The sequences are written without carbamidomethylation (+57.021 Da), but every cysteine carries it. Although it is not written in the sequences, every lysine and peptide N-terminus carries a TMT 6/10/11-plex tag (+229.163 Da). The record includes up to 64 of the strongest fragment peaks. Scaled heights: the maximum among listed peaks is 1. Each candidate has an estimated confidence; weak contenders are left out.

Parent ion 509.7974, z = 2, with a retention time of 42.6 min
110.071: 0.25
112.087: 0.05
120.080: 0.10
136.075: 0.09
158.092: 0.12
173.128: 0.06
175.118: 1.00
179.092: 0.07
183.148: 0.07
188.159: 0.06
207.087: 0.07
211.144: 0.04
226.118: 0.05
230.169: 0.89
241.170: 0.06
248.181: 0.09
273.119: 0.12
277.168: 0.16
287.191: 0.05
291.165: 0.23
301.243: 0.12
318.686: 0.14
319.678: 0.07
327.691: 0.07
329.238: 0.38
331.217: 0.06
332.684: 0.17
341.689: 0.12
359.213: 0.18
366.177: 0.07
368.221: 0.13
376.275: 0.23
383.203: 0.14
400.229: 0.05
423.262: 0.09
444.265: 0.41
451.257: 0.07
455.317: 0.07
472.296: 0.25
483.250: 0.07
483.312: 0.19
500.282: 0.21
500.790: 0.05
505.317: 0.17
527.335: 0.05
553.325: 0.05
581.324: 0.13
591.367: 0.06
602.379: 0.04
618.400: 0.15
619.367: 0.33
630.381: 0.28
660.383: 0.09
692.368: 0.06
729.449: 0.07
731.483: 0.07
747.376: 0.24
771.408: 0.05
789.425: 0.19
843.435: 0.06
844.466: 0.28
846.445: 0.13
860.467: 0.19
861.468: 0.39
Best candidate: PGVFVDR [70%]; or anything else [30%]
Measured neutral mass: 1017.580 Da
Annotation:
m/z 175.118: y1
m/z 692.368: y6
m/z 483.312: b3
m/z 630.381: b4
m/z 729.449: b5
m/z 844.466: b6
m/z 158.092: y1-NH3
m/z 273.119: y2-NH3
m/z 455.317: a3
m/z 500.790: parent-H2O²⁺
m/z 112.087: R-NH3 immonium
m/z 120.080: F immonium
m/z 230.169: intact tag

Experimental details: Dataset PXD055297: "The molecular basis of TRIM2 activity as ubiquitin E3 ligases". The study's record names Homo sapiens and Mus musculus. Digestion: trypsin. Fragmentation method: HCD.